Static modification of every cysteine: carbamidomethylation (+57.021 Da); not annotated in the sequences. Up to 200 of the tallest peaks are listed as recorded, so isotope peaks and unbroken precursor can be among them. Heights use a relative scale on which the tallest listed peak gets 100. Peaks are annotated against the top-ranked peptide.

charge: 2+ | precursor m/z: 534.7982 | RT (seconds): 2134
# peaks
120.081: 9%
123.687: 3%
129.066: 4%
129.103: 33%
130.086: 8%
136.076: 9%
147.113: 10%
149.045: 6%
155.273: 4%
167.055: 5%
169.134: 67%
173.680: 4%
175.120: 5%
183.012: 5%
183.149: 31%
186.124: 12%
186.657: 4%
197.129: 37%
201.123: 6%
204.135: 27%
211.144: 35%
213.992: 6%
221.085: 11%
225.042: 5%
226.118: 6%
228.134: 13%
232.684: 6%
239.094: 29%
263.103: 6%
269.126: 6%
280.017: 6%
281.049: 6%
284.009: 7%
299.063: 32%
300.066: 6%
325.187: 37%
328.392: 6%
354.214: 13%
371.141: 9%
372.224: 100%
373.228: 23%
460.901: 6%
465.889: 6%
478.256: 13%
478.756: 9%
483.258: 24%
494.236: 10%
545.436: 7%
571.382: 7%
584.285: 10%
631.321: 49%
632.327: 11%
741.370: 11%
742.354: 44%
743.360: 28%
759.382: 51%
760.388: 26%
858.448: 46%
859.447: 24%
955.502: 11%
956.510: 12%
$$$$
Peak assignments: y4+ = 372.224 | PV-CO internal = 169.134 | y7+ = 759.382 | y6+ = 631.321 | y8+ = 858.448 | y7-NH3+ = 742.354 | PV internal = 197.129 | PVQ internal = 325.187 | b2+ = 211.144 | y1-H2O+ = 129.103 | a2+ = 183.149 | y7-NH3+ iso1 = 743.360 | y2+ = 204.135 | y7+ iso1 = 760.388 | y5-NH3+ = 483.258 | y8+ iso1 = 859.447 | y4+ iso1 = 373.228 | y4-H2O+ = 354.214 | VQ internal = 228.134 | y9++ = 478.256 | y9+ iso1 = 956.510 | y2-H2O+ = 186.124 | y9+ = 955.502 | y6+ iso1 = 632.327 | y1+ = 147.113 | PVQMQ internal = 584.285 | y9++ iso1 = 478.756 | y1-NH3+ = 130.086 | QP internal = 226.118 | AG internal = 129.066
First choice: LPVQMQPAGK [99%]
Mass error: +2.0 ppm
Bond coverage: 7 of 9
Observed mass: 1067.582 Da

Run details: This one is from Homo sapiens. For these spectra the fragmentation method was HCD.